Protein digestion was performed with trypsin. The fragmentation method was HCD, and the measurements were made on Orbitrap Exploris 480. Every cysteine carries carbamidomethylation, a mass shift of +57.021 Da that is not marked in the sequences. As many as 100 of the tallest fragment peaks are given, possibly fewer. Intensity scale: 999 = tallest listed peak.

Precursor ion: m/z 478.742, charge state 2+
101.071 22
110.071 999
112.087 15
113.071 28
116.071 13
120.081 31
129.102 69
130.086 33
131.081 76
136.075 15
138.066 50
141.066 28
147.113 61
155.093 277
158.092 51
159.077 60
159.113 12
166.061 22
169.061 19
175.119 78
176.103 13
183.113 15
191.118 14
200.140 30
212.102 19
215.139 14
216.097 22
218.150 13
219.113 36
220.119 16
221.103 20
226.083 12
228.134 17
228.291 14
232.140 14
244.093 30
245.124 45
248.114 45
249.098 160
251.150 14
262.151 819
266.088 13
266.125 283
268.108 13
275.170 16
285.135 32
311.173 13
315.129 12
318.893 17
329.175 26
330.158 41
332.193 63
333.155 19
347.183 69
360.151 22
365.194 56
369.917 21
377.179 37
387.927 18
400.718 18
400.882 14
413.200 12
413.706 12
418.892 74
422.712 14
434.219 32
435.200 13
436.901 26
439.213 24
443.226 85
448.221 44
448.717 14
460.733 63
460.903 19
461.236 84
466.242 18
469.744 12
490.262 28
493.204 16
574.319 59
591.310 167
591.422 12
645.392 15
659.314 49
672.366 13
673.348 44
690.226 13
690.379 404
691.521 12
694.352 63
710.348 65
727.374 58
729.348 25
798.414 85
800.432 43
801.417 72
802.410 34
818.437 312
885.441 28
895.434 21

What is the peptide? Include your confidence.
{"ASAH(ox)LEGGAK": "high"}

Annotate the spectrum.
* 147.113 = y1
* 218.150 = y2
* 275.170 = y3
* 332.193 = y4
* 461.236 = y5
* 574.319 = y6
* 727.374 = y7
* 798.414 = y8
* 885.441 = y9
* 443.226 = y9^2
* 159.077 = b2
* 129.102 = y1-18
* 130.086 = y1-17
* 200.140 = y2-18
* 710.348 = y7-17
* 434.219 = y9-18^2
* 141.066 = b2-18
* 212.102 = b3-18
* 131.081 = a2
* 226.083 = int(EGG-18)
* 244.093 = int(EGG)
* 315.129 = int(EGGA)
* 110.071 = imm. H

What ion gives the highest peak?
m/z 110.071 corresponds to imm. H, i.e. the immonium ion of histidine.

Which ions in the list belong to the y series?
y1, y2, y3, y4, y5, y6, y7, y8 and y9.

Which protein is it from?
Glyceraldehyde-3-phosphate dehydrogenase (BmGAPDH, Q1EPM0), residues 105 to 114; the same sequence is also encoded elsewhere (other genes: 2).

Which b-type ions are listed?
b2.